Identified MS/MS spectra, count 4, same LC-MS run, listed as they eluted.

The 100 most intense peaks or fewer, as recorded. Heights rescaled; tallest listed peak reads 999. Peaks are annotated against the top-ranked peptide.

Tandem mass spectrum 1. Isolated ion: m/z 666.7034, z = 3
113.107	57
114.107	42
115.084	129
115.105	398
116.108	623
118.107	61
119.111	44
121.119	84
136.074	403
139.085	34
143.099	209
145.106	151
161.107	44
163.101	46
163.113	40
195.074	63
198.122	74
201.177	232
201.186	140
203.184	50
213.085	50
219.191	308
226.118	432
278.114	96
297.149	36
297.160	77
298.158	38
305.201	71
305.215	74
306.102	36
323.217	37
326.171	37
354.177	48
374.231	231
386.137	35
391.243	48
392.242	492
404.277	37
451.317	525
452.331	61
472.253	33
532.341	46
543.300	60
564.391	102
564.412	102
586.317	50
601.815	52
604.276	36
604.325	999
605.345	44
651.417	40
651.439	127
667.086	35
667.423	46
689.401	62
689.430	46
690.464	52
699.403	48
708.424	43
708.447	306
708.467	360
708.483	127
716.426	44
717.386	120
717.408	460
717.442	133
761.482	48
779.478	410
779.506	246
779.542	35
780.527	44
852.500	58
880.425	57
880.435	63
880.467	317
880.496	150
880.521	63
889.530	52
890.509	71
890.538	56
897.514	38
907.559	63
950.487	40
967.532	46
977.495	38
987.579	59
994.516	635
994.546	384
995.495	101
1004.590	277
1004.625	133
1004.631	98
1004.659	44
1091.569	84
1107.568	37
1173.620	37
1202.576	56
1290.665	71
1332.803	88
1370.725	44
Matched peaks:
* 451.317 = y1
* 564.412 = y2
* 651.439 = y3
* 708.447 = y4
* 779.506 = y5
* 907.559 = y6
* 1004.590 = y7
* 392.242 = b1
* 604.325 = b3
* 717.408 = b4
* 880.467 = b5
* 994.516 = b6
* 1091.569 = b7
* 1290.665 = b9
* 761.482 = y5-H2O
* 889.530 = y6-H2O
* 890.538 = y6-NH3
* 987.579 = y7-NH3
* 689.401 = y10-NH3++
* 586.317 = b3-H2O
* 699.403 = b4-H2O
* 977.495 = b6-NH3
* 1202.576 = b8-NH3
* 198.122 = int. PQ-CO
* 213.085 = int. PD
* 226.118 = int. PQ
* 278.114 = int. YN
* 326.171 = int. PDI
* 354.177 = int. PQAG
* 136.074 = Y immonium
* 305.215 = tag ion
* 113.107 = reporter
* 114.107 = reporter
* 115.105 = reporter
* 116.108 = reporter
* 118.107 = reporter
* 119.111 = reporter
* 121.119 = reporter
Proposed peptides:
- (itraq8)-SPDIYNPQAGSLK(itraq8): 99%
Elemental formula: C75[13C]14H144N22[15N]2O27
Theoretical neutral mass: 1997.1043 Da
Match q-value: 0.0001
Neutral mass: 1997.088 Da

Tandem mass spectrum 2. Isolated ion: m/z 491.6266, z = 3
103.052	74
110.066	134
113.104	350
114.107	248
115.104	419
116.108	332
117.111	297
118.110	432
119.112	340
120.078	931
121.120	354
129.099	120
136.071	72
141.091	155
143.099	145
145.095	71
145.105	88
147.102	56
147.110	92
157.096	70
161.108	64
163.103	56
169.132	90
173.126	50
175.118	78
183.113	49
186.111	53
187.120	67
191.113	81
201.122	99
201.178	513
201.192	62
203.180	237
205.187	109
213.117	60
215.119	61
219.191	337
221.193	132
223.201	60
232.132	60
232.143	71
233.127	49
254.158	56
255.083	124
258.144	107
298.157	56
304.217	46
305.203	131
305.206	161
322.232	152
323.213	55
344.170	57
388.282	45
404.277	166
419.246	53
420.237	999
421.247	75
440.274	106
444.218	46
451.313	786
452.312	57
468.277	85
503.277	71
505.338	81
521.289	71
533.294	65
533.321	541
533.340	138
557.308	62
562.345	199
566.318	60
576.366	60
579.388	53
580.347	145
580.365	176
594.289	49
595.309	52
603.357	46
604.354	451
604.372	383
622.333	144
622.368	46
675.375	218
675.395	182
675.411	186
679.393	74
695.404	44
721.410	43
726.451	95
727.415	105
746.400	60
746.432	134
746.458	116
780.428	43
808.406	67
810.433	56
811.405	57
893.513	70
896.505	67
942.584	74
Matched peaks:
* 451.313 = y1
* 580.365 = y2
* 727.415 = y3
* 420.237 = b1
* 533.321 = b2
* 604.354 = b3
* 675.395 = b4
* 746.432 = b5
* 893.513 = b6
* 562.345 = y2-H2O
* 505.338 = a2
* 576.366 = a3
* 113.104 = reporter
* 114.107 = reporter
* 115.104 = reporter
* 116.108 = reporter
* 117.111 = reporter
* 118.110 = reporter
* 119.112 = reporter
* 121.120 = reporter
* 452.312 = y1 M+1
Proposed peptides:
- (itraq8)-DLAAAFEK(itraq8): 99%
Elemental formula: C53[13C]14H109N15[15N]2O19
Theoretical neutral mass: 1471.8496 Da
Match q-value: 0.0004
Neutral mass: 1471.858 Da

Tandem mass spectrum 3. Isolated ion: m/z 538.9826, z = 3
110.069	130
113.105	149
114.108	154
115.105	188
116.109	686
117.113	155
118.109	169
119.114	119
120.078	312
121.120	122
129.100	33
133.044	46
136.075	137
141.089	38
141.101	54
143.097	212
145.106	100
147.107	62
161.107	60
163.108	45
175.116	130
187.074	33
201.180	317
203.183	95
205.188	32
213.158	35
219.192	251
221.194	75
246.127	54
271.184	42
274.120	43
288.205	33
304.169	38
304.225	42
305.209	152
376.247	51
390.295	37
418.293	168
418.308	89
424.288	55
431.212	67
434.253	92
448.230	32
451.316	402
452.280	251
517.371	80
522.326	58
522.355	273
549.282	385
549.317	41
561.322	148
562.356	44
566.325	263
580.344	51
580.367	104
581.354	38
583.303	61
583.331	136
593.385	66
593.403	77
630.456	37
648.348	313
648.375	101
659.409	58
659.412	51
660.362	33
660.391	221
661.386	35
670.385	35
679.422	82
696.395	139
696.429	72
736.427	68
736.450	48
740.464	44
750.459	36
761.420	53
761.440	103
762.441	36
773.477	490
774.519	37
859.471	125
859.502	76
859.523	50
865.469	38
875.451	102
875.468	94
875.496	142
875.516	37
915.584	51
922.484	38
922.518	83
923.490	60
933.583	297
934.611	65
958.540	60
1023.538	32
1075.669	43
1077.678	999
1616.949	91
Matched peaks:
* 451.316 = y1
* 522.355 = y2
* 593.385 = y3
* 740.464 = y4
* 434.253 = b1
* 549.282 = b2
* 648.348 = b3
* 761.440 = b4
* 875.468 = b5
* 305.209 = tag ion
* 113.105 = reporter
* 114.108 = reporter
* 115.105 = reporter
* 116.109 = reporter
* 117.113 = reporter
* 118.109 = reporter
* 119.114 = reporter
* 121.120 = reporter
* 762.441 = b4 M+1
Proposed peptides:
- (itraq8)-EDVLNFAAK(itraq8): 99%
Elemental formula: C59[13C]14H119N17[15N]2O21
Theoretical neutral mass: 1613.9238 Da
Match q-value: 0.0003
Neutral mass: 1613.926 Da

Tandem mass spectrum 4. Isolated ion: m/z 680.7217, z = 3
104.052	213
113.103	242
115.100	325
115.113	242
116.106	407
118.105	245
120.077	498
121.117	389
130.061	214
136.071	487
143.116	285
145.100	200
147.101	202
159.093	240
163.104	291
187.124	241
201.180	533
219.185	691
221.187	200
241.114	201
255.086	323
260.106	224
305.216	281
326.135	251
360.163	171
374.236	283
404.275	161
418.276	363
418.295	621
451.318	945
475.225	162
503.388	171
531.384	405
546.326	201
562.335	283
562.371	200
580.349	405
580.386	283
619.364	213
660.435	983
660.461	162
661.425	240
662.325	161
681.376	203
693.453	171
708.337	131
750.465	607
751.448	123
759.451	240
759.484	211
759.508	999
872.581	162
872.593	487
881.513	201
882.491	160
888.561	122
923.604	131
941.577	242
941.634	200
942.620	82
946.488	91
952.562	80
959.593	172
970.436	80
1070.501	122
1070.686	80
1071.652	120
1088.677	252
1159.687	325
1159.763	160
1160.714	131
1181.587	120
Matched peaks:
* 451.318 = y1
* 693.453 = y3
* 750.465 = y4
* 881.513 = y5
* 952.562 = y6
* 418.295 = b1
* 531.384 = b2
* 660.435 = b3
* 759.484 = b4
* 872.581 = b5
* 959.593 = b6
* 1159.687 = b8
* 503.388 = a2
* 260.106 = int. AMG
* 104.052 = M immonium
* 305.216 = tag ion
* 113.103 = reporter
* 115.113 = reporter
* 116.106 = reporter
* 118.105 = reporter
* 121.117 = reporter
Proposed peptides:
- (itraq8)-LLEVLSEAMGLEK(itraq8): 99%
Elemental formula: C77[13C]14H158N20[15N]2O27S
Theoretical neutral mass: 2039.1798 Da
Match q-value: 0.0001
Neutral mass: 2039.143 Da

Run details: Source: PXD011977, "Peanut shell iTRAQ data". This sample is of Arachis hypogaea origin. Sample conditions: run type: fraction series; material: shell; extract: high-pH reversed-phase peptide fraction; itraq channels: mixed treatment conditions. Digestion was done with trypsin. MS/MS acquired on TripleTOF 5600.